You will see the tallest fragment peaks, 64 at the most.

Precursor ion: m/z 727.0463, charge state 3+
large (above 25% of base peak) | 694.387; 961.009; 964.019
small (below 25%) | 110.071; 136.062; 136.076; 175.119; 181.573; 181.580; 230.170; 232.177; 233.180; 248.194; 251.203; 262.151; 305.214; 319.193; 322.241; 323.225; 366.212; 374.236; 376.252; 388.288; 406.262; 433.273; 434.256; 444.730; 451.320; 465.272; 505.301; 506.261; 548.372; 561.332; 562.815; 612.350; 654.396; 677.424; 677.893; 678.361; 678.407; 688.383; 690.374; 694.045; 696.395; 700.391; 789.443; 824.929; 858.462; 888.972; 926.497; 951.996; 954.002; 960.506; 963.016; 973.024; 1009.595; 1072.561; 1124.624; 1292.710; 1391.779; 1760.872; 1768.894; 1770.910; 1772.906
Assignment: (tmtpro)-GAQEVS(ph)VDSEVSRK(tmtpro)
Conf.: firm
Other contenders: none
PTMs: a TMTpro tag on the N-terminus, phosphorylation on S6 and a TMTpro tag on K14 | Molecular formula: C76[13C]14H154N21[15N]4O34P | Calculated mass: 2178.1179 Da | Precursor error: -0.4 ppm | Bond coverage: 8 of 13 | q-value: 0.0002 | Taxon: Mus musculus
Peak labels: 305.214 cleaved tag | 433.273 b2 | 451.320 y1 | 505.301 y6^2+ | 561.332 b3 | 562.815 y7^2+ | 612.350 y8^2+ | 677.424 y3-NH3 | 690.374 b4 | 694.387 parent-H3PO4^3+ | 696.395 y10-H3PO4^2+ | 789.443 b5 | 858.462 b6-H3PO4 | 1009.595 y6 | 1072.561 b8-H3PO4 | 1124.624 y7 | 1292.710 y9-H3PO4 | 1391.779 y10-H3PO4

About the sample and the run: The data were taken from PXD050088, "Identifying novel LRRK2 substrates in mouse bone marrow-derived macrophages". Sample species: Mus musculus. Recorded for this sample: material: bone marrow-derived macrophages. Peptides were generated by digestion with trypsin. The mass spectrometer used was Orbitrap Eclipse, with HCD as the fragmentation method.